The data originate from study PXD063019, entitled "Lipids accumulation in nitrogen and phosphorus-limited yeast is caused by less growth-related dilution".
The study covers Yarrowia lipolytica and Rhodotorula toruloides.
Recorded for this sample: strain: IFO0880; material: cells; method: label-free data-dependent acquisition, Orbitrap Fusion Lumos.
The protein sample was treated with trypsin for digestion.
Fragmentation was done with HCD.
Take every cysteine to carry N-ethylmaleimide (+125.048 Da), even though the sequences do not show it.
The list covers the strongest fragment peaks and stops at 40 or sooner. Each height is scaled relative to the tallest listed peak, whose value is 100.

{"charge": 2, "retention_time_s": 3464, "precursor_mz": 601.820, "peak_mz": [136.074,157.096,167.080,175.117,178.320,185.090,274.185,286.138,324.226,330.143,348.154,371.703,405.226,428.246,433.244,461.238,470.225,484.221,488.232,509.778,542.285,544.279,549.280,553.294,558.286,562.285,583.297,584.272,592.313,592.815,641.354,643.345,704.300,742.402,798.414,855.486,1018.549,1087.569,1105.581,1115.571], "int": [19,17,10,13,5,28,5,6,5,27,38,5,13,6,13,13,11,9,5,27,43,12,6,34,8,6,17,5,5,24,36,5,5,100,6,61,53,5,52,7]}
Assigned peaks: y1 (175.117); y2 (274.185); y3 (405.226); y4 (542.285); y5 (641.354); y6 (742.402); y6²⁺ (371.703); y7 (855.486); y7²⁺ (428.246); y8 (1018.549); y8²⁺ (509.778); y9 (1105.581); y9²⁺ (553.294); b2 (185.090); b3 (348.154); b4 (461.238); b5 (562.285); b7 (798.414); y9-H2O (1087.569); b2-H2O (167.080); b3-H2O (330.143); b5-H2O (544.279); b6-H2O (643.345); a2 (157.096); a4 (433.244); parent-H2O²⁺ (592.815); immonium Y (136.074)
Match: PSYLTVHMVR (99%)
Modified residues: none
Chemical formula: C54H87N15O14S
Cleavages seen: 9 of 9
Measured neutral mass: 1201.625 Da
Order taken from the database: none